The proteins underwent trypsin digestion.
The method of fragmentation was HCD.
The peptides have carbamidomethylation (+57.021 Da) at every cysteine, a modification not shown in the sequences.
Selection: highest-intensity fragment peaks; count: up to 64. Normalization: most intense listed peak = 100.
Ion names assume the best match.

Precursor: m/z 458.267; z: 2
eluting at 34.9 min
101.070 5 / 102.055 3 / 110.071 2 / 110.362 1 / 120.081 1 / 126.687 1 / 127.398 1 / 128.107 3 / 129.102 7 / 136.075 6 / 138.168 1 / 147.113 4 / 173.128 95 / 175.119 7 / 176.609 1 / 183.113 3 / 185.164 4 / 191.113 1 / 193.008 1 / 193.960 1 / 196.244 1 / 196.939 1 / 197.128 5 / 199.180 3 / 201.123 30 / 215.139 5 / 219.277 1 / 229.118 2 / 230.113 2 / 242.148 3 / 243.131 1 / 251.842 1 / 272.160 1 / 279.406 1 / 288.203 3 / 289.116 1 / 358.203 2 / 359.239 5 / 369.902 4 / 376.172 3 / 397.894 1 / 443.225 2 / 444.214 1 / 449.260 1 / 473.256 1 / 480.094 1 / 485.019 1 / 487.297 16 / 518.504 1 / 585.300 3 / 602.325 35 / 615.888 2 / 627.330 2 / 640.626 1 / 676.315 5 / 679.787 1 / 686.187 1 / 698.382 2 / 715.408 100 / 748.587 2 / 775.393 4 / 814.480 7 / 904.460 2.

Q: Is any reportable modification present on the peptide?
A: None.

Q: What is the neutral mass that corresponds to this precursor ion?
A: The expression (m/z − 1.00728) × 2 evaluates to 914.519 Da.

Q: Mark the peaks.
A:
ion	m/z
y(1)	175.119
y(2)	288.203
y(3)	359.239
y(4)	487.297
y(5)	602.325
y(6)	715.408
y(7)	814.480
b(2)	201.123
y(5)-NH3	585.300
y(6)-NH3	698.382
b(2)-H2O	183.113
a(2)	173.128
precursor-H2O(2+)	449.260
internal LD	229.118
imm Q	101.070

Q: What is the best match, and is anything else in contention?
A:
1. TVLDQALR: 99%

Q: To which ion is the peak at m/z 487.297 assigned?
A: At m/z 487.297: y(4), corresponding to the last 4 residues (QALR), charge 1+.